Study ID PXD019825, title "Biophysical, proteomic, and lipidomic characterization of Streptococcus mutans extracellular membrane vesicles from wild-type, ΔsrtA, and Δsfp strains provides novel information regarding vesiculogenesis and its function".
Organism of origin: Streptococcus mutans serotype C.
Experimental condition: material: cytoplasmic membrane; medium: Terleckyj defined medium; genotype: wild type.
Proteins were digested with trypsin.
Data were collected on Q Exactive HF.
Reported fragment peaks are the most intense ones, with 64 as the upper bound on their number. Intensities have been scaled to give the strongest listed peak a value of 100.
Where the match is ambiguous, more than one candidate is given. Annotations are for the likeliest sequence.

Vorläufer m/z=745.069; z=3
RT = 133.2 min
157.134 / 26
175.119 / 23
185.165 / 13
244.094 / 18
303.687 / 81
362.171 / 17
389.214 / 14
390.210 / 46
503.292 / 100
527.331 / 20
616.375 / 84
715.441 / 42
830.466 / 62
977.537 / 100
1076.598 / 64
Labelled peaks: 157.134 a2; 175.119 y1; 362.171 internal VFD; 389.214 b4; 390.210 y3; 503.292 y4; 616.375 y5; 715.441 y6; 830.466 y7; 977.537 y8; 1076.598 y9
First choice: AIFGIEPNESVVFDVIISQR
Chance of being right: 90%
PTMs: none
Formula: C102H161N25O31
Theoretical neutral mass: 2232.1790 Da
Matched intensity: 81%
Organism: Streptococcus mutans
Neutral mass: 2232.185 Da
Residues whose order the peaks leave open: A1-G4, I5-V11, S18-Q19